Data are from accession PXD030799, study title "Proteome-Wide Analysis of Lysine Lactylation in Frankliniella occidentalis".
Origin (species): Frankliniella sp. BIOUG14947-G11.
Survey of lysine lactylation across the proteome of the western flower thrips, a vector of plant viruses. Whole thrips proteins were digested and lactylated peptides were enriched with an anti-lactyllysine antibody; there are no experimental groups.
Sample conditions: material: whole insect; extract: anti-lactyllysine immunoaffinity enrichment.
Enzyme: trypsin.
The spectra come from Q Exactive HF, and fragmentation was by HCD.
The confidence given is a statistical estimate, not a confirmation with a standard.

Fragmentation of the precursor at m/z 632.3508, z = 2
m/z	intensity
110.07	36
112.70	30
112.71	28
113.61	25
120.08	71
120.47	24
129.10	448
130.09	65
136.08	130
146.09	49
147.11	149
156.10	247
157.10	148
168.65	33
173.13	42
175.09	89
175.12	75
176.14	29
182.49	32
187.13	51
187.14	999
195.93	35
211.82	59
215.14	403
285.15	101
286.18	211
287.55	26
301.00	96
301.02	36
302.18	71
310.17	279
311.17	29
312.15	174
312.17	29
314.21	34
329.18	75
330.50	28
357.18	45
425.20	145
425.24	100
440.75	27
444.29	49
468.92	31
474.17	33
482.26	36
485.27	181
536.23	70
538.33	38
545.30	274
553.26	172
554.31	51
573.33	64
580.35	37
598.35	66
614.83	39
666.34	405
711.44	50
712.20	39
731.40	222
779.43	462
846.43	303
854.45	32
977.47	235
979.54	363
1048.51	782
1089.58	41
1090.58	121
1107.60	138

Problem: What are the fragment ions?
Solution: 129.10 -> a2+; 130.09 -> y1-NH3+; 136.08 -> immonium Y; 147.11 -> y1+; 157.10 -> b2+; 285.15 -> b3+; 310.17 -> y2+; 314.21 -> int(K[+72.0211]I); 329.18 -> int(QK[+72.0211]); 357.18 -> int(LQD); 425.20 -> y3+; 485.27 -> b4+; 536.23 -> y4-NH3+; 545.30 -> y8-H2O++; 553.26 -> y4+; 554.31 -> y8++; 580.35 -> b5-H2O+; 598.35 -> b5+; 666.34 -> y5+; 711.44 -> b6+; 779.43 -> y6+; 979.54 -> y7+; 1090.58 -> y8-NH3+; 1107.60 -> y8+

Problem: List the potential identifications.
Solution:
- GVQK[+72.0211]ILQDYK (good)